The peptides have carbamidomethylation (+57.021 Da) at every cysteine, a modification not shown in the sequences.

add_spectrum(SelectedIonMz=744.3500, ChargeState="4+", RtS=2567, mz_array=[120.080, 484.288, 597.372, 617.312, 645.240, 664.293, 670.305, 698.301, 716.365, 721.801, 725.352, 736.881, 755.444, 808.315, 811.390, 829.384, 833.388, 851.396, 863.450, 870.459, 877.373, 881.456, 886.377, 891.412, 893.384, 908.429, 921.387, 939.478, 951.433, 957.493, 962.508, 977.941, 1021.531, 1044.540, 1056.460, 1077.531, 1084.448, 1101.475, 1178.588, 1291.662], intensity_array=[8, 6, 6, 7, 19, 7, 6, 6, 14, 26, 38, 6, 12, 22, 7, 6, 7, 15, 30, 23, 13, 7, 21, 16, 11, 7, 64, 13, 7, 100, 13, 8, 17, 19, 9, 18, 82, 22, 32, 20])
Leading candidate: REDEDYLYKDDLESFVSDGTLSHLK
Confidence: confident
Close rivals: none
Elemental formula: C130H196N32O48; Monoisotopic mass: 2973.3880 Da; Backbone bonds with an ion: 12 of 24; Observed mass: 2973.371 Da; Stretches of unproven order: R1-D5, K9-D10, L12-S14, F15-V16, G19-T20, S22-K25
Assigned peaks: 484.288 y4 | 597.372 y5 | 755.444 y7 | 870.459 y8 | 957.493 y9 | 645.240 b5 | 808.315 b6 | 921.387 b7 | 1084.448 b8 | 664.293 b10^2 | 721.801 b11^2 | 886.377 b14^2 | 939.478 y9-H2O | 877.373 b14-H2O^2 | 1101.475 b18-H2O^2 | 1056.460 a8 | 120.080 imm. F

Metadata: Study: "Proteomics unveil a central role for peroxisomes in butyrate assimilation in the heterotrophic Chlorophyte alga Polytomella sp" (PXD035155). Source organism: Polytomella sp. SAG 198.80. Sample details: strain: SAG 198.80; material: cells; medium: HAP medium with acetate (1 gC/L); time: exponential growth phase. enzyme=trypsin. What were the spectra measured on? Q Exactive HF.